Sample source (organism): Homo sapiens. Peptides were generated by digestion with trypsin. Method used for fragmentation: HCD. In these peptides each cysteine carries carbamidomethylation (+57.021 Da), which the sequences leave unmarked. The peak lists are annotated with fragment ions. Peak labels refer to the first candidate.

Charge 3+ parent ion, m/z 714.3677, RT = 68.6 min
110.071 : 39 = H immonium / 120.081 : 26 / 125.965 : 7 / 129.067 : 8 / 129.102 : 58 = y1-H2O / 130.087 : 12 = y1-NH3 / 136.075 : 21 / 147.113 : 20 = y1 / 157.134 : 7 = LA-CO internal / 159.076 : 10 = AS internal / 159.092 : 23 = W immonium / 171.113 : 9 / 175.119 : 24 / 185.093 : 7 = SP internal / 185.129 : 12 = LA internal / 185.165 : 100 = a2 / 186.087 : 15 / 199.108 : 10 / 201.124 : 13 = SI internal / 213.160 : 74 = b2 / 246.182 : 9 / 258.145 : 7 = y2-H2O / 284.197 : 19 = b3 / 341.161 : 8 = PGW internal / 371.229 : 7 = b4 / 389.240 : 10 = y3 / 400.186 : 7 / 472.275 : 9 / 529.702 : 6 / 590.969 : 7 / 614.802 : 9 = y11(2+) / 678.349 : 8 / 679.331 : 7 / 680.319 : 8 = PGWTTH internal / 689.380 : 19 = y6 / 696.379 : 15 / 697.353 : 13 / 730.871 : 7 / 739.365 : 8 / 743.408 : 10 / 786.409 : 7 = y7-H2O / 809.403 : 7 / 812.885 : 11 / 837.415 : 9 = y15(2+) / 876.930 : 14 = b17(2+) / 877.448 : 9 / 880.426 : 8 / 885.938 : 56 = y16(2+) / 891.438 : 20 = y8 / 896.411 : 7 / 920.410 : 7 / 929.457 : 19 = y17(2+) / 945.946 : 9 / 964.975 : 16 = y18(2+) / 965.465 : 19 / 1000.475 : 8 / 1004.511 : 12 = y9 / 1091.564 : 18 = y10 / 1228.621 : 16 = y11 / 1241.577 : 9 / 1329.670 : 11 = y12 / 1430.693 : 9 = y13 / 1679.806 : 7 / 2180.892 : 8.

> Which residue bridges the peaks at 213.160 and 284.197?
gap=71.037; residue=alanine (A); residue mass=71.037

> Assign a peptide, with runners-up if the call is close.
1. VLASPGWTTHSISDGKDLEK - 99%

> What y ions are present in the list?
y1, y3, y6, y8, y9, y10, y11, y12, y13, y15, y16, y17 and y18.

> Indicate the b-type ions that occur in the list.
b2, b3, b4 and b17.